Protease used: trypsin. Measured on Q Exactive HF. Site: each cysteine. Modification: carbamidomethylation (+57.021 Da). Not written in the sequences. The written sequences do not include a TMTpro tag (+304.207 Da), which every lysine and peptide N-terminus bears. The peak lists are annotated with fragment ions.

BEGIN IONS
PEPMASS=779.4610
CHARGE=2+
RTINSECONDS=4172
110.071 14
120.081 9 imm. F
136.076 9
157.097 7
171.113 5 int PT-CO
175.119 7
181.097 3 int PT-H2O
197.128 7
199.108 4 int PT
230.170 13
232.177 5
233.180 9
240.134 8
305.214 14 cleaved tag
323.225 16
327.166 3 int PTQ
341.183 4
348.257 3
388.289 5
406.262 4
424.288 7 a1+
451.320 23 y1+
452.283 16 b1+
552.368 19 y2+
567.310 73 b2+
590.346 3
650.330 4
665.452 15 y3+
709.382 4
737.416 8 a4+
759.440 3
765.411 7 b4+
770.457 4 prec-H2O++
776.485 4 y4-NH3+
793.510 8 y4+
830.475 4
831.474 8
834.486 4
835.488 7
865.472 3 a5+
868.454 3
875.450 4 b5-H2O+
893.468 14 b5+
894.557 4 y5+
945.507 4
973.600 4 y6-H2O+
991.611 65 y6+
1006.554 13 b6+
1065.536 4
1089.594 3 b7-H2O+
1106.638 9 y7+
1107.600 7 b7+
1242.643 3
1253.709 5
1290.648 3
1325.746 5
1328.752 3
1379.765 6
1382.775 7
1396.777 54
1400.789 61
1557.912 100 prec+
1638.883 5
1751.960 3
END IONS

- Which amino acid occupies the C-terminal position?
  K, lysine.

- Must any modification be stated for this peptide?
  No modification to report.

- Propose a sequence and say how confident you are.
  FDPTQLTK (0.99)

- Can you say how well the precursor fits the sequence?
  Theoretical m/z = 779.4602, thus error = +1.0 ppm.

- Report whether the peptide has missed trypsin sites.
  Count: 0.

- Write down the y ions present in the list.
  y1, y2, y3, y4, y5, y6 and y7.